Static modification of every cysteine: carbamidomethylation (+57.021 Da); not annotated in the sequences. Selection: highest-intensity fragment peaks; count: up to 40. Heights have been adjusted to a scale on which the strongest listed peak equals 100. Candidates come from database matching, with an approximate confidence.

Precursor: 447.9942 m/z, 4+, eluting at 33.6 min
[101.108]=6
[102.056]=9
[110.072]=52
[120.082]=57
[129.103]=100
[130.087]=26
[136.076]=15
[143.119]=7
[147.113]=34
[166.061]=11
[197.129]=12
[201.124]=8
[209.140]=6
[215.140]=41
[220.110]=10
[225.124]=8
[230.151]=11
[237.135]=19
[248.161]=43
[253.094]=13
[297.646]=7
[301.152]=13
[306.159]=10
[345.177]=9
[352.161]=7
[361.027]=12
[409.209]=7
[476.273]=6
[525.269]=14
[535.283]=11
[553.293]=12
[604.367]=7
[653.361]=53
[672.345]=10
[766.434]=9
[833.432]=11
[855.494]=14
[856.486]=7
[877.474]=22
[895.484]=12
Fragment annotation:
ion	m/z
y1 +K	147.113
y2 +T	248.161
y4 +LD	476.273
y5 +K	604.367
b2 +VH	237.135
b3 +D	352.161
y1-H2O	129.103
y1-NH3	130.087
y2-H2O	230.151
y3-H2O	345.177
a2	209.140
immonium K	101.108
immonium H	110.072
immonium F	120.082
Candidates, best first: {"VHDKTAFDTGIKLDTK": "fairly high"}
Formula: C79H129N21O26 | Precursor mass error: +3.3 ppm | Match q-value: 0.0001 | Protein: Uncharacterized protein (FUT82_09835, A0A0B7GVI6) | Protein positions: 205-220 | Order taken from the database: V1-H2, K4-I11, L13-D14

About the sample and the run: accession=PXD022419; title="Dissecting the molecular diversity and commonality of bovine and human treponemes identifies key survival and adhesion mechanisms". Conditions of this sample: material: cell pellet. The proteins had been digested by trypsin. Data were collected on Q Exactive.